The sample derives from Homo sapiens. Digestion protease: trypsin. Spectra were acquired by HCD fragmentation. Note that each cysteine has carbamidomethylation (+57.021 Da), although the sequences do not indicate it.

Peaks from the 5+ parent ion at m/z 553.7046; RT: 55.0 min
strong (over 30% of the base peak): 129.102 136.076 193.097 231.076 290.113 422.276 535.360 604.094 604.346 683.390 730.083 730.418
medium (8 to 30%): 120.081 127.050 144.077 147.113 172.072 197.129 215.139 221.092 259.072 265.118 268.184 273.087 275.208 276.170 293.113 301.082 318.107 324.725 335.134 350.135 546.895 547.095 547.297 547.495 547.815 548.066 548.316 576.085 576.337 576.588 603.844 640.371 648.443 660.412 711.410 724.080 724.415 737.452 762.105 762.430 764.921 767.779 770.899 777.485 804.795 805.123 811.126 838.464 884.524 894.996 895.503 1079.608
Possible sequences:
#1 NGYEIGTIKLFYSAKNTSELLFKK: high
Chemical formula: C129H202N30O37; Mass error: +0.7 ppm; Explained intensity: 58%; From protein: Oxidoreductase NAD-binding domain-containing protein 1 (OXNAD1, Q96HP4); Protein positions: 203-226; Organism: Homo sapiens; Residues whose order the peaks leave open: N1-G2, G6-K9, L10-F11, S13-K15, N16-S18
Peak labels: 120.081: immonium F, 129.102: y1-H2O, 136.076: immonium Y, 144.077: a2, 147.113: y1, 172.072: b2, 193.097: int. GY-CO, 197.129: int. TI-H2O, 215.139: int. TI, 221.092: int. GY, 265.118: int. YE-CO, 268.184: y4^2, 275.208: y2, 276.170: int. FK, 293.113: int. YE, 318.107: b3-NH3, 324.725: y5^2, 335.134: b3, 350.135: int. GYE, 422.276: y3, 535.360: y4, 648.443: y5, 683.390: y12^2, 730.083: y19^3, 730.418: y19^3 isotope, 764.921: y13^2, 767.779: y20^3, 777.485: y6, 894.996: y15^2, 895.503: y15^2 isotope, 1079.608: y9